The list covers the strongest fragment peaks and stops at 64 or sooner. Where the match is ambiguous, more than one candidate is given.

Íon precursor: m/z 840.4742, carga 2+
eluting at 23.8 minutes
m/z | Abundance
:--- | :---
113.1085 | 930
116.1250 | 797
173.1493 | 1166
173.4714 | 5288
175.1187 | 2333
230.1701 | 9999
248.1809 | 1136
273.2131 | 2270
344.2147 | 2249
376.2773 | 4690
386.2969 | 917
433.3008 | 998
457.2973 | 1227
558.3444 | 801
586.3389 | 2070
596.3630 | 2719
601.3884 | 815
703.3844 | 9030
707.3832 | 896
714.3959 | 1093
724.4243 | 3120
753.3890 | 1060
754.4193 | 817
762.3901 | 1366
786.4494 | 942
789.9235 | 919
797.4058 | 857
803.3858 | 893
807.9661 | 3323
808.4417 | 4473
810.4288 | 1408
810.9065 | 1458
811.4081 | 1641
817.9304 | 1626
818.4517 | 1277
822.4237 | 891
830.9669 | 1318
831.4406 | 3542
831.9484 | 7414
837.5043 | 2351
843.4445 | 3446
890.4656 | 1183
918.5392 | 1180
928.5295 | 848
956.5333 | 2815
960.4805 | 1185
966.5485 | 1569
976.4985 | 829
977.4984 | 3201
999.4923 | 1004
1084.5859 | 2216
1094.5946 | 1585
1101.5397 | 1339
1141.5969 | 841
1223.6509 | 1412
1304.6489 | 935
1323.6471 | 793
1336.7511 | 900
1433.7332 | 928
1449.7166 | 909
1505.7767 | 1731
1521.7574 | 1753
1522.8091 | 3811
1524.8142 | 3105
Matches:
* [TMT6plex]-NLEQEIQGYK[TMT6plex] [99%]
Theoretical neutral mass: 1678.9296 Da
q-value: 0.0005
Neutral mass: 1678.934 Da
Residues whose order the peaks leave open: none
Fragment matches: 376.2773 [y1] | 596.3630 [y3] | 724.4243 [y4] | 837.5043 [y5] | 966.5485 [y6] | 1094.5946 [y7] | 1223.6509 [y8] | 1336.7511 [y9] | 344.2147 [b1] | 457.2973 [b2] | 586.3389 [b3] | 714.3959 [b4] | 843.4445 [b5] | 956.5333 [b6] | 1084.5859 [b7] | 1141.5969 [b8] | 707.3832 [y4-17] | 558.3444 [a3] | 928.5295 [a6] | 831.9484 [parent-17^2] | 230.1701 [cleaved tag]

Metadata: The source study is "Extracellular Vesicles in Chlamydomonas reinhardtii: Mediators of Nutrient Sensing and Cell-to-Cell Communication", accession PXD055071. The sample is from Chlamydomonas reinhardtii. Sample conditions: material: extracellular vesicles from culture medium. The proteins had been digested by trypsin. The instrument in this experiment was Orbitrap Fusion; ions were fragmented by HCD.